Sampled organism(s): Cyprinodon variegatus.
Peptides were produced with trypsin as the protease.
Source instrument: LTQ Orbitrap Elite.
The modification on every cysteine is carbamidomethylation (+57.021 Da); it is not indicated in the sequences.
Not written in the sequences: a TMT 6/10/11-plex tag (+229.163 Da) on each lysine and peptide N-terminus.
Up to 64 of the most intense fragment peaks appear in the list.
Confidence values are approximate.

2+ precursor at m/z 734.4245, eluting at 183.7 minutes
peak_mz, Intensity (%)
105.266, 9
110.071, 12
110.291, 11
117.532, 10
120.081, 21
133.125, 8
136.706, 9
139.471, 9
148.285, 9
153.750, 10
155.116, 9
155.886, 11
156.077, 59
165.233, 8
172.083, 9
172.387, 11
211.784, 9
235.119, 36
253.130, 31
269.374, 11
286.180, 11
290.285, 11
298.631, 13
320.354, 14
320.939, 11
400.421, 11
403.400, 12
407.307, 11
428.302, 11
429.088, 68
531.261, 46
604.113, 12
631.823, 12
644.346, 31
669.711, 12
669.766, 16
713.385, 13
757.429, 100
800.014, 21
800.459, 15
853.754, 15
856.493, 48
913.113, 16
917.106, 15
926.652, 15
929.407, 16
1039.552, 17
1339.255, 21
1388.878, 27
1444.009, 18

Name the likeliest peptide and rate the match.
DADILVFVIPH, probability 0.99

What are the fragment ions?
[(110.071, "imm H"), (120.081, "imm F"), (156.077, "y1"), (235.119, "y2-H2O"), (253.130, "y2"), (531.261, "b3"), (644.346, "b4"), (757.429, "b5"), (856.493, "b6")]

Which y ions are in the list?
y1 and y2.

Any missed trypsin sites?
No.

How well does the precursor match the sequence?
The theoretical m/z is 734.4241, which gives an error of +0.6 ppm.